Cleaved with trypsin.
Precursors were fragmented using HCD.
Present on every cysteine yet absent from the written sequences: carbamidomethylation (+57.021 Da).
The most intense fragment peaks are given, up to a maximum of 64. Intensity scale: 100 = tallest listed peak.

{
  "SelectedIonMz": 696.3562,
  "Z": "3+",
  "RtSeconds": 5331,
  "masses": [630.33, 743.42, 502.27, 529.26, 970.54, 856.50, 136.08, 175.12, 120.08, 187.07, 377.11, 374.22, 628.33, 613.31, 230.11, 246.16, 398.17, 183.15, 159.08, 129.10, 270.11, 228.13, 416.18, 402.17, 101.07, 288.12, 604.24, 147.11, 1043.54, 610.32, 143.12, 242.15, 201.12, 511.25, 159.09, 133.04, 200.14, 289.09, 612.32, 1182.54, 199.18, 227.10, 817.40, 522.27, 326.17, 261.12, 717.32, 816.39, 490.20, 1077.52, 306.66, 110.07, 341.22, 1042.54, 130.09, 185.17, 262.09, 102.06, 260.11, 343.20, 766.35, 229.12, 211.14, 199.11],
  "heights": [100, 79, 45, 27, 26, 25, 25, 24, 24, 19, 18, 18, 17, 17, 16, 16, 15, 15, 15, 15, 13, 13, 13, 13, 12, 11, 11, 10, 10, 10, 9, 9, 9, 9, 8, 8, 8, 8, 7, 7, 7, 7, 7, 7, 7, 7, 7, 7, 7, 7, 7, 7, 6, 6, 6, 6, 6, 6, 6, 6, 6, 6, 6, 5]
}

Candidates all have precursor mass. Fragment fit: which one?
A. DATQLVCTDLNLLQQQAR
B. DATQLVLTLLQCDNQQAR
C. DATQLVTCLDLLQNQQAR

A fits best. The b and y ion matches total 13 for A, 9 for B and 10 for C.

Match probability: 0.99
Peak identities: imm(Q) 101.07; imm(C(cam)) 133.04; a2 159.08; y1 175.12; b2 187.07; internal-LN-CO 200.14; internal-DL-CO 201.12; internal-LN 228.13; internal-DL 229.12; internal-TQ 230.11; internal-QL 242.15; y2 246.16; internal-VC 260.11; internal-CT 262.09; b3-H2O 270.11; b3 288.12; internal-QLV 341.22; internal-TQL 343.20; y3 374.22; internal-CTD 377.11; b4-H2O 398.17; b4 416.18; internal-CTDL 490.20; y4 502.27; b5-H2O 511.25; b5 529.26; b6-H2O 610.32; y5-NH3 613.31; b6 628.33; y5 630.33; y6 743.42; y7 856.50; y8 970.54